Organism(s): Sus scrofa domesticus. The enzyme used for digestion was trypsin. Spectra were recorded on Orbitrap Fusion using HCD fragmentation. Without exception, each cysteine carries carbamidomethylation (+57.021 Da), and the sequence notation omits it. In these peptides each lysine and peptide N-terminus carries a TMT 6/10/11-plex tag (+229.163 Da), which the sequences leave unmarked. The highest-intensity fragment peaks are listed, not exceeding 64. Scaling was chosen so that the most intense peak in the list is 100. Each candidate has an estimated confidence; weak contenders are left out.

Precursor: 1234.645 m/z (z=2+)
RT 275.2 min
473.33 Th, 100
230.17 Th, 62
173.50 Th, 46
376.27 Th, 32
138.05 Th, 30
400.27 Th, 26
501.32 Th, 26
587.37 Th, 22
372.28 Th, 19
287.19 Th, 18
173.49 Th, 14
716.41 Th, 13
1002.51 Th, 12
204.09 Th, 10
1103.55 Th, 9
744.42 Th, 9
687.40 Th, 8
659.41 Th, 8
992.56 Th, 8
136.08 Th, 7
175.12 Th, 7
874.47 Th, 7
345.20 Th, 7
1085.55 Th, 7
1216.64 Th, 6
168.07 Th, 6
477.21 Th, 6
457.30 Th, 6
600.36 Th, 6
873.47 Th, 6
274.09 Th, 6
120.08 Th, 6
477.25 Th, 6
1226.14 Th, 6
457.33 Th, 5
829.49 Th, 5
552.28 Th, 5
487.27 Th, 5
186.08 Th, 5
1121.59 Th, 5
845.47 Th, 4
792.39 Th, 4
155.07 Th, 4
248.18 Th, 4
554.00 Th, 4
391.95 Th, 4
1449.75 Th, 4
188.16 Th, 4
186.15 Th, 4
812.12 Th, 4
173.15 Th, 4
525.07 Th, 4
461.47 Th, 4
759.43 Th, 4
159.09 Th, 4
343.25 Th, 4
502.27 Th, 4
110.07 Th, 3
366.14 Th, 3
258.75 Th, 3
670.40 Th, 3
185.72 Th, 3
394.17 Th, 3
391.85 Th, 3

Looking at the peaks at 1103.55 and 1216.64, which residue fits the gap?
Spacing 113.09 -> leucine or isoleucine (L/I), residue mass 113.08.

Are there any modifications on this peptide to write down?
None to report.

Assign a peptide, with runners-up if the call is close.
1) GITWGEETLMEYLENPK, very high, 99%

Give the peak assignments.
mz,ion
136.08,imm(Y)
159.09,imm(W)
230.17,tag ion
287.19,b1+
372.28,a2+
376.27,y1+
400.27,b2+
473.33,y2+
501.32,b3+
587.37,y3+
659.41,a4+
687.40,b4+
716.41,y4+
744.42,b5+
829.49,y5+
845.47,a6+
873.47,b6+
992.56,y6+
1002.51,b7+
1085.55,b8-H2O+
1103.55,b8+
1121.59,y7+
1216.64,b9+
1226.14,precursor-NH3++
1449.75,y10-NH3+

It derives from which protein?
Cytochrome c (CYCS, P62895), residues 57 to 73; the same sequence is also encoded elsewhere (other genes: 9).

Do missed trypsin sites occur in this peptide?
Count: 0.

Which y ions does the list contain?
y1, y2, y3, y4, y5, y6 and y7.

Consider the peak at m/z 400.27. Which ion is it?
The peak at m/z 400.27 comes from b2+, that is, the first 2 residues (GI), charge 1+.